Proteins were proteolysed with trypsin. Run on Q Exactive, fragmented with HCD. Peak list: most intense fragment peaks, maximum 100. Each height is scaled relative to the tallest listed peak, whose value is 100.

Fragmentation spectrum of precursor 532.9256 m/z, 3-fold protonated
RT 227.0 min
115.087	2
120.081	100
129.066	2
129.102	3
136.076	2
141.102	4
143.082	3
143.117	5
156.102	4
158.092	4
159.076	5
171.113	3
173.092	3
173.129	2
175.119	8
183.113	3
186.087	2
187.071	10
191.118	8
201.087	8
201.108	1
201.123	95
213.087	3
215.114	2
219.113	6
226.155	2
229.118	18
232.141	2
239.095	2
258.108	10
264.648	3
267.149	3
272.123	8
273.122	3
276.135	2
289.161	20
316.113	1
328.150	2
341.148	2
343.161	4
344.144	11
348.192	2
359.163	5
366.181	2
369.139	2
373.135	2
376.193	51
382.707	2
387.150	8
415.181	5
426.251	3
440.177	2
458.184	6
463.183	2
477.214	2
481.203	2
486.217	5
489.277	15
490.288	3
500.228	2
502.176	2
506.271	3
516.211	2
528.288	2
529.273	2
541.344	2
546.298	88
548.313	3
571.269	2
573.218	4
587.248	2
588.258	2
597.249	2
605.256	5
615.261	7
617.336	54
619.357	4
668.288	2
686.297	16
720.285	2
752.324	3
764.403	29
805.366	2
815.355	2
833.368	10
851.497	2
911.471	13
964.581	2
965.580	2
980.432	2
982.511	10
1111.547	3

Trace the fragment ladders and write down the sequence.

Precursor record: m/z 532.9256 | charge 3+ | neutral mass 1595.755 Da.

We read the y series from the C-terminus, starting from water plus a proton (19.018):
y1 175.119: +156.101 = R
y2 232.141: +57.022 = G
y3 289.161: +57.020 = G
y4 376.193: +87.032 = S
y5 489.277: +113.084 = L/I
y6 546.298: +57.021 = G
y7 617.336: +71.038 = A
y8 764.403: +147.067 = F
y9 911.471: +147.068 = F
y10 982.511: +71.040 = A
y11 1111.547: +129.036 = E
Taking the last y ion from MH+ leaves 485.22 = residues left unassigned

b series, reading in from the N-terminus, initial value a proton (1.007):
b2 229.118: +228.111 = a gap, perhaps D + L/I, or E + V, or M + P
b3 344.144: +115.026 = D
b4 415.181: +71.037 = A
b5 486.217: +71.036 = A
b6 615.261: +129.044 = E
b7 686.297: +71.036 = A
b8 833.368: +147.071 = F
b9 980.432: +147.064 = F

Combined: [gap 228.111]DAAEAFFAGLSGGR. These steps give only the mass of each gap. Any L could be I.

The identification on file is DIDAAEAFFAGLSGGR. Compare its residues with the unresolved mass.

228.111 = DI (calculated 228.111)
The whole peptide comes to 1595.758 Da, against 1595.755 measured.

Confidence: very high, 99%
Assigned peaks: 175.12 [y1 +R]; 232.14 [y2 +G]; 289.16 [y3 +G]; 376.19 [y4 +S]; 489.28 [y5 +L]; 546.30 [y6 +G]; 617.34 [y7 +A]; 764.40 [y8 +F]; 382.71 [y8++]; 911.47 [y9 +F]; 982.51 [y10 +A]; 1111.55 [y11 +E]; 229.12 [b2 +DI]; 344.14 [b3 +D]; 415.18 [b4 +A]; 486.22 [b5 +A]; 615.26 [b6 +E]; 686.30 [b7 +A]; 833.37 [b8 +F]; 980.43 [b9 +F]; 158.09 [y1-NH3]; 215.11 [y2-NH3]; 359.16 [y4-NH3]; 528.29 [y6-H2O]; 529.27 [y6-NH3]; 264.65 [y6-H2O++]; 597.25 [b6-H2O]; 668.29 [b7-H2O]; 815.36 [b8-H2O]; 201.12 [a2]; 805.37 [a8]; 115.09 [internal AA-CO]; 129.07 [internal AG]; 143.08 [internal AA]; 143.12 [internal GL-CO]; 159.08 [internal DA-CO]; 171.11 [internal GL]; 173.09 [internal AE-CO]; 187.07 [internal DA]; 191.12 [internal AF-CO]; 201.09 [internal AE]; 219.11 [internal AF]; 258.11 [internal DAA]; 272.12 [internal AAE]; 276.14 [internal FAG]; 343.16 [internal AAEA]; 366.18 [internal AFF]; 387.15 [internal DAAE]; 120.08 [imm F]